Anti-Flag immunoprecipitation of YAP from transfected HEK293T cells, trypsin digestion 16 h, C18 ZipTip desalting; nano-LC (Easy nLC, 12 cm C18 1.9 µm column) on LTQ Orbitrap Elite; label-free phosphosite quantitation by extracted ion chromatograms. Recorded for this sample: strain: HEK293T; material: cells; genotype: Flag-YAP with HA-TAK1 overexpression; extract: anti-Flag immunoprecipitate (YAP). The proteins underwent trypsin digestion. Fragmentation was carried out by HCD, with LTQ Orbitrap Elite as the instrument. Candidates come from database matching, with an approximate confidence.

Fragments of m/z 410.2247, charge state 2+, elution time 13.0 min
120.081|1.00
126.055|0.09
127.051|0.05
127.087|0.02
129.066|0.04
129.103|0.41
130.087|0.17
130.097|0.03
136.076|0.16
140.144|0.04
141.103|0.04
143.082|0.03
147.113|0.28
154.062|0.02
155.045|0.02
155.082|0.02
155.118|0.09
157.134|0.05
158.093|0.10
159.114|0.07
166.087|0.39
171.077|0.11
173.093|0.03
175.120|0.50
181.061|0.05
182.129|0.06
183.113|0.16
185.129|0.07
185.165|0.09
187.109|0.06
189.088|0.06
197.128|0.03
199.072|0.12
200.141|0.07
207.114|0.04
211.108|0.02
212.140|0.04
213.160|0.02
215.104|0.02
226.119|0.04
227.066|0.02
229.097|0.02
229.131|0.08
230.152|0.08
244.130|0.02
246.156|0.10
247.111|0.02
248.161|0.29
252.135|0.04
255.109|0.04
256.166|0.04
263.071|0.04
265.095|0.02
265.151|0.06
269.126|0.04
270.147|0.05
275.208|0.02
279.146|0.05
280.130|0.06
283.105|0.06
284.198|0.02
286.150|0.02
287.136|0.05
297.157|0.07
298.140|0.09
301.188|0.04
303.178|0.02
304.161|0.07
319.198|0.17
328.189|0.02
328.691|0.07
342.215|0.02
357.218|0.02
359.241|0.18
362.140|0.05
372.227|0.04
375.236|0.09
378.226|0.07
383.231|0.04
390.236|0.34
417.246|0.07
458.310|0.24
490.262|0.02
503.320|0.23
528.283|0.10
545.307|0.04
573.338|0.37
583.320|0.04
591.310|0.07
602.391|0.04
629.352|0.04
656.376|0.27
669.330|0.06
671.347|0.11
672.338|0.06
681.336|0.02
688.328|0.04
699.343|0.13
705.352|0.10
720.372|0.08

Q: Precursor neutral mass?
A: Multiplying (m/z − 1.00728) by 2 gives a neutral mass of 818.435 Da.

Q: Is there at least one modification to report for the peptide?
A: Yes. Present: oxidation on M2.

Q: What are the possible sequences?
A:
1. VM[Oxidation]DVIAR (confidence 99%)

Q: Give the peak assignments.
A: 158.09 = y1-NH3; 175.12 = y1; 183.11 = b2-CH4SO; 229.13 = y2-NH3; 246.16 = y2; 247.11 = b2; 298.14 = b3-CH4SO; 342.22 = y3-NH3; 359.24 = y3; 362.14 = b3; 378.23 = precursor-CH4SO^2; 458.31 = y4; 573.34 = y5; 656.38 = y6-CH4SO; 720.37 = y6

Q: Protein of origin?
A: Probable ATP-dependent RNA helicase DDX5 (DDX5, P17844), residues 105 to 111.

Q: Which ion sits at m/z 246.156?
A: Ion: y2. m/z: 246.156. Corresponds to the last 2 residues (AR), charge 1+.

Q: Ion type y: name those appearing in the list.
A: y1, y2, y3, y4, y5 and y6.

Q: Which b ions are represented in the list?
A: b2 and b3.